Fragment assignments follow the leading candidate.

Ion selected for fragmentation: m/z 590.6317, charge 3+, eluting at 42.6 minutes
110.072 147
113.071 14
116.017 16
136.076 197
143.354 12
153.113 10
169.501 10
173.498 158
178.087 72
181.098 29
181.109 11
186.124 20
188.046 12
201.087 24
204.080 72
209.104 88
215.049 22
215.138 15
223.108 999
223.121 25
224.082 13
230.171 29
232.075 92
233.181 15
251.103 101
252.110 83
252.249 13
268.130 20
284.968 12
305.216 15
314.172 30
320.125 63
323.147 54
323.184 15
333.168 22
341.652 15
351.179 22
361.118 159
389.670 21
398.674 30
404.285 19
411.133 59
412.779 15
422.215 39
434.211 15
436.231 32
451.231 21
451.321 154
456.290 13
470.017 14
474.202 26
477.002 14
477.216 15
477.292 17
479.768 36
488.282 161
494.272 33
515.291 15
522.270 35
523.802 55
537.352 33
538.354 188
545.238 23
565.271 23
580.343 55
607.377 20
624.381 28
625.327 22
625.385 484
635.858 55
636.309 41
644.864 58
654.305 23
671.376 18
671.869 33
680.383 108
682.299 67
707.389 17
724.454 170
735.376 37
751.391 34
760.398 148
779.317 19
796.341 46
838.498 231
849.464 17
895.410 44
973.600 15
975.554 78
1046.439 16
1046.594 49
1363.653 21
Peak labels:
451.32: y1
538.35: y2
625.39: y3
724.45: y4
838.50: y5
975.55: y6
488.28: y6++
1046.59: y7
523.80: y7++
580.34: y8++
644.86: y9++
680.38: y10++
760.40: y11++
251.10: b2
411.13: b3
1046.44: b9
607.38: y3-H2O
479.77: y6-NH3++
515.29: y7-NH3++
635.86: y9-H2O++
671.38: y10-H2O++
671.87: y10-NH3++
751.39: y11-H2O++
223.11: a2
181.11: AH-CO internal
201.09: AE internal
204.08: C(cam)A-CO internal
209.10: AH internal
232.08: C(cam)A internal
252.11: HN internal
314.17: AEI internal
323.15: AHN internal
351.18: HNV internal
361.12: C(cam)AE internal
422.22: AHNV internal
436.23: IAHN internal
451.23: EIAH internal
474.20: C(cam)AEI internal
110.07: H immonium
136.08: Y immonium
305.22: whole tag
Top hit: SYC(cam)AEIAHNVSSK(tmtpro) (prob. 99%)
Modifications: carbamidomethylation on C3 and a TMTpro tag on K13; Formula: C69[13C]7H121N19[15N]2O25S; Calculated monoisotopic mass: 1768.8739 Da; Backbone bonds with an ion: 11 of 12; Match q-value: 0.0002; Source protein: Large ribosomal subunit protein eL32 (Rpl32, P62911); Position in protein: 94-106; Organism: Mus musculus; Residues whose order the peaks leave open: S1-Y2

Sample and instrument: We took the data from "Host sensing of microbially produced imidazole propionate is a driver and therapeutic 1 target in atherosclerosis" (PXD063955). Sample source (organism): Mus musculus. Cleavage enzyme: trypsin. For these measurements the instrument was Orbitrap Fusion and fragmentation was done by HCD.